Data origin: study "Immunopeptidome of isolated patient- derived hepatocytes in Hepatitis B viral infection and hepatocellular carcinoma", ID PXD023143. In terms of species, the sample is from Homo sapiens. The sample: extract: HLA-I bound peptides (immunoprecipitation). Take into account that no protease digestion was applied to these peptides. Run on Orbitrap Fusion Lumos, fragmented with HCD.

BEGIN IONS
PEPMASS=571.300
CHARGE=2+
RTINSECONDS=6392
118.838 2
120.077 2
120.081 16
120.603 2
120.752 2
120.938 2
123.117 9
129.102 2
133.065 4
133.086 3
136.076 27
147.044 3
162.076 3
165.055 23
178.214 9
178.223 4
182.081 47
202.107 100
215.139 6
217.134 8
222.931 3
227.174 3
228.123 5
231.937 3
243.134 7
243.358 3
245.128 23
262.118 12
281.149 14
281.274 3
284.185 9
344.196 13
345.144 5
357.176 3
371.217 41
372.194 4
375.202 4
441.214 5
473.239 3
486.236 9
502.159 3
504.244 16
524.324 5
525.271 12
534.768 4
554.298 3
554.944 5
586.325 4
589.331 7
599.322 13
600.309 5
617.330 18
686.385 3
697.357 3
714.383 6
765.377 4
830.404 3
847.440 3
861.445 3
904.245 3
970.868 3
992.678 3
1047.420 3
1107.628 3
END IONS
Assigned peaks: y1 182.081, immonium Y 136.076, b5 617.330, immonium F 120.081, b4 504.244, y2 281.149, int. PFV 344.196, b5-H2O 599.322, y4 525.271, b4-H2O 486.236, a5 589.331, b2 243.134, b6 714.383, a2 215.139, b3-H2O 372.194, int. LFN 375.202, b7 861.445, b6-NH3 697.357, a6 686.385
Ranking:
1. ELFNIPFVY: 0.99
Modified residues: none
Molecular formula: C58H80N10O14
Calculated mass: 1140.5855 Da
Backbone bonds with an ion: 6 of 8
Neutral mass: 1140.585 Da
Order not fixed by the main ion series: E1-L2, F3-N4